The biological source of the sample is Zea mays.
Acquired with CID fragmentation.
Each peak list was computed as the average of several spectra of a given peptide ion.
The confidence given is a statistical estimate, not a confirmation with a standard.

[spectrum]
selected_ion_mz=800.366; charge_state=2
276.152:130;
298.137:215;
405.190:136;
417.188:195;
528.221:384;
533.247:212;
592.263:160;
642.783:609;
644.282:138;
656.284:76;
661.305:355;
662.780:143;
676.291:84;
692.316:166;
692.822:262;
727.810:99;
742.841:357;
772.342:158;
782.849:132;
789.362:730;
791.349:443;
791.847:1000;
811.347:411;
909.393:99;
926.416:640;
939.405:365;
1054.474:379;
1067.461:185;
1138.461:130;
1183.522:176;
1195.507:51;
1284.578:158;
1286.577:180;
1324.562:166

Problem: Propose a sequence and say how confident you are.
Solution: DTVTEQHQQQEEK (confident)

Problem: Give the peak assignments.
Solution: 276.152 is y(2); 405.190 is y(3); 533.247 is y(4); 661.305 is y(5); 789.362 is y(6); 926.416 is y(7); 1054.474 is y(8); 1183.522 is y(9); 592.263 is y(9)++; 1284.578 is y(10); 642.783 is y(10)++; 692.316 is y(11)++; 742.841 is y(12)++; 417.188 is b(4); 811.347 is b(7); 939.405 is b(8); 1067.461 is b(9); 1195.507 is b(10); 1324.562 is b(11); 662.780 is b(11)++; 644.282 is y(5)-NH3; 772.342 is y(6)-NH3; 909.393 is y(7)-NH3; 298.137 is b(3)-H2O; 528.221 is b(5)-H2O; 656.284 is b(6)-H2O; 791.349 is precursor-H2O++; 791.847 is precursor-NH3++; 692.822 is y(11)++ iso1

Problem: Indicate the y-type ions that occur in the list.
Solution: y2, y3, y4, y5, y6, y7, y8, y9, y10, y11 and y12.

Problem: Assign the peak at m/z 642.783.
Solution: The peak at m/z 642.783 comes from y(10)++, that is, the last 10 residues (TEQHQQQEEK), charge 2+.

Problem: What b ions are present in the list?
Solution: b4, b7, b8, b9, b10 and b11.